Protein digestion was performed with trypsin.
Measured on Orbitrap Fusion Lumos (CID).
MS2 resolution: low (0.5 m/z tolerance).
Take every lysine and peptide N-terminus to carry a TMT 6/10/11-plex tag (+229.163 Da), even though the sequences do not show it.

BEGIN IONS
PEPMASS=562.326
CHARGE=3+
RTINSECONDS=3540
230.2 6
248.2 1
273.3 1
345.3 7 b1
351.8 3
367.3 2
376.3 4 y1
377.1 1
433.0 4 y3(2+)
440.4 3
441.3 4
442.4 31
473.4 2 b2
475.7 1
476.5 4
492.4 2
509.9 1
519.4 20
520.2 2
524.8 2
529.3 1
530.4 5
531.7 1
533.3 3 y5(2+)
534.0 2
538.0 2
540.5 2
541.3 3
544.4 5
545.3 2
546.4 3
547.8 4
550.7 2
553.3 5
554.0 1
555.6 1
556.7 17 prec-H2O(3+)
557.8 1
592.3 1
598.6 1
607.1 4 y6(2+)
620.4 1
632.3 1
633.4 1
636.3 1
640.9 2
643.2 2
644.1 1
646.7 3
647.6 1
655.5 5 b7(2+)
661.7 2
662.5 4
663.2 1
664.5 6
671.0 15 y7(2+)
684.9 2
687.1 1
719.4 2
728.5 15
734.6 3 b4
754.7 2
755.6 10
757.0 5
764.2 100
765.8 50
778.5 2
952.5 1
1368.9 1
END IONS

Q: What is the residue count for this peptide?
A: Its length is 8 residues.

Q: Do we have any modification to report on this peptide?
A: No, nothing to report.

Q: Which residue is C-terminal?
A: Lysine [K].

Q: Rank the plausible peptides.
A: DQFNSMKK (confident)

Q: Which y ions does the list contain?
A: y1, y3, y5, y6 and y7.

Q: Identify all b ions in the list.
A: b1, b2, b4 and b7.

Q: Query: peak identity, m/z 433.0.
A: m/z 433.0 is y3(2+): the last 3 residues (MKK), charge 2+.

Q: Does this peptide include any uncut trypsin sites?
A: Yes, 1; the enzyme did not cut after K7.